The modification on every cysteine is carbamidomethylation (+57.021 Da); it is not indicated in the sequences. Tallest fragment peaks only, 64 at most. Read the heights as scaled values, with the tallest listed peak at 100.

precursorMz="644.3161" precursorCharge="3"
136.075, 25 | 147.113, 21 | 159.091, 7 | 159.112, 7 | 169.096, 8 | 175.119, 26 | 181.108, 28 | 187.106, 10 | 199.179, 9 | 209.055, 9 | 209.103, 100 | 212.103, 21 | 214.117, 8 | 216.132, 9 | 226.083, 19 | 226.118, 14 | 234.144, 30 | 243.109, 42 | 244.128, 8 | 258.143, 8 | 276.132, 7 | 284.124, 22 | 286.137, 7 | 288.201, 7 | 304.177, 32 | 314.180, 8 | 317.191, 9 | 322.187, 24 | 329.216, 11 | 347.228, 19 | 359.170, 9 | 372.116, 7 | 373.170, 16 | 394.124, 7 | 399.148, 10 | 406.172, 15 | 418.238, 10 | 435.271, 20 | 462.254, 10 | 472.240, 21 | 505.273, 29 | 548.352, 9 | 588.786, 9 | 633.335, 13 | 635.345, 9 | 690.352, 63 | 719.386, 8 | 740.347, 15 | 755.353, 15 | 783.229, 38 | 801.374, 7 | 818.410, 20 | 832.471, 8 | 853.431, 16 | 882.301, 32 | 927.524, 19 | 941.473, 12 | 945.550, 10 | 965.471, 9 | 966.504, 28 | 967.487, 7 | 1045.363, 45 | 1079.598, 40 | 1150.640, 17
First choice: VSGLDPADPNFQGQSTAAR - 99%
Theoretical neutral mass: 1929.9181 Da; Explained intensity: 31%; Backbone bonds with an ion: 12 of 18; Source protein: Lipase domain-containing protein (TRIADDRAFT_64061, B3S1S5); Position in protein: 189-207; Stretches of unproven order: V1-S2, L4-D5, P6-D8, P9-N10
Matched peaks: a2 (159.112); b2-H2O (169.096); y1 (175.119); b2 (187.106); a3 (216.132); b3-H2O (226.118); b3 (244.128); internal-SGL (258.143); internal-DPA (284.124); internal-GLD (286.137); y3 (317.191); internal-PNF (359.170); internal-SGLD (373.170); internal-DPAD (399.148); y4 (418.238); b5 (472.240); y5 (505.273); y11++ (588.786); y6 (633.335); y7 (690.352); b8 (755.353); y8-NH3 (801.374); y8 (818.410); y9 (965.471)
Probably mixed in: HALIIYDDLSK (2+), giving y1 (147.113); b2 (209.103); y2 (234.144); b3 (322.187); y3 (347.228); b4 (435.271); y4 (462.254); b5 (548.352); y6 (740.347); y7 (853.431); b8 (941.473); y9 (1079.598)

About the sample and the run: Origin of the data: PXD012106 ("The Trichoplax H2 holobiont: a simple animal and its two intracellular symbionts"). The sample material stems from Trichoplax sp. H2. Sample conditions: material: whole animals. Digestion enzyme: trypsin. These are HCD spectra acquired on Q Exactive.